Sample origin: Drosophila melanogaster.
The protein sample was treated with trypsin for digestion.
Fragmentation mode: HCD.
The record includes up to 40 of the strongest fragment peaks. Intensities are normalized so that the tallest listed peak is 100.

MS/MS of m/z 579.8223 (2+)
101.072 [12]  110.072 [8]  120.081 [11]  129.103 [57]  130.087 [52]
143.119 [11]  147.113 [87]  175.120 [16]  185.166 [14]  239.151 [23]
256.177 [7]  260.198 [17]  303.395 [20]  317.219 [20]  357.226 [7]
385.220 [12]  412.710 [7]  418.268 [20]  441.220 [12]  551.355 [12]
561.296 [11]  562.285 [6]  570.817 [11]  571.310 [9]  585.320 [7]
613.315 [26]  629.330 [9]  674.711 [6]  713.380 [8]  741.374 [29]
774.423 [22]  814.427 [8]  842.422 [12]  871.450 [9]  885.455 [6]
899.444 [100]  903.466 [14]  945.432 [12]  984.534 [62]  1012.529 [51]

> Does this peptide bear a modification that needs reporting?
The answer is no.

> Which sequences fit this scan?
{"VREPMQTGIK": "99%"}

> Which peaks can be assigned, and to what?
101.072  immonium Q
129.103  y1-H2O
130.087  y1-NH3
147.113  y1
239.151  b2-NH3
256.177  b2
260.198  y2
317.219  y3
357.226  a3
385.220  b3
412.710  b7-H2O++
418.268  y4
441.220  b8-H2O++
570.817  prec-H2O++
571.310  prec-NH3++
585.320  a5
613.315  b5
713.380  a6
741.374  b6
774.423  y7
814.427  a7
842.422  b7
871.450  a8
885.455  y8-H2O
899.444  b8
903.466  y8
984.534  a9
1012.529  b9

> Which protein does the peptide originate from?
ATP synthase subunit alpha, mitochondrial (blw, P35381), residues 184 to 193.

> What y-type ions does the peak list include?
y1, y2, y3, y4, y7 and y8.

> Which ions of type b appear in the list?
b2, b3, b5, b6, b7, b8 and b9.